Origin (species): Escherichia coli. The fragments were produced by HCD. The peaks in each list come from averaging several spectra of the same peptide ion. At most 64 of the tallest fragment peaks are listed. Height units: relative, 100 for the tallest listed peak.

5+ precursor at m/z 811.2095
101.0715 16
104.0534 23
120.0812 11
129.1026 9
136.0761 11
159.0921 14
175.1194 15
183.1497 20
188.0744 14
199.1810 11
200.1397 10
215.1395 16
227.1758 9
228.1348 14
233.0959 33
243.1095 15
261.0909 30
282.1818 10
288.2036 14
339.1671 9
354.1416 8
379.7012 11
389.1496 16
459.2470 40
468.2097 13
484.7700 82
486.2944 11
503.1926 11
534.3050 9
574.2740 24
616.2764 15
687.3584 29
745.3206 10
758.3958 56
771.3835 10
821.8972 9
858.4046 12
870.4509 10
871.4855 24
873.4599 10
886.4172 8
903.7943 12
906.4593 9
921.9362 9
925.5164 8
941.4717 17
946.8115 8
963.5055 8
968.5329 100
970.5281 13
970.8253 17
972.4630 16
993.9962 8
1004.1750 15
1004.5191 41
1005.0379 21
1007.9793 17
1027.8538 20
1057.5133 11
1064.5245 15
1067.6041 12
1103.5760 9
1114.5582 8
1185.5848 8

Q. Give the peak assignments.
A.
175.1194 → y1
459.2470 → y3
574.2740 → y4
687.3584 → y5
758.3958 → y6
379.7012 → y6++
871.4855 → y7
968.5329 → y8
484.7700 → y8++
1067.6041 → y9
534.3050 → y9++
903.7943 → y24+++
946.8115 → y25+++
1004.1750 → y27+++
1027.8538 → y28+++
261.0909 → b2
389.1496 → b3
503.1926 → b4
616.2764 → b5
745.3206 → b6
858.4046 → b7
233.0959 → a2
199.1810 → internal LL-CO
200.1397 → internal NL-CO
227.1758 → internal LL
228.1348 → internal NL
243.1095 → internal QN
282.1818 → internal PLA
101.0715 → immonium Q
104.0534 → immonium M
120.0812 → immonium F
159.0921 → immonium W
1004.5191 → y27+++ isotope

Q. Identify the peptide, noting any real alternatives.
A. MEQNLELLATAETWDNGKPIRETSAADVPLAIDHFR 99%

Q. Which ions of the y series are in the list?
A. y1, y3, y4, y5, y6, y7, y8, y9, y24, y25, y27 and y28.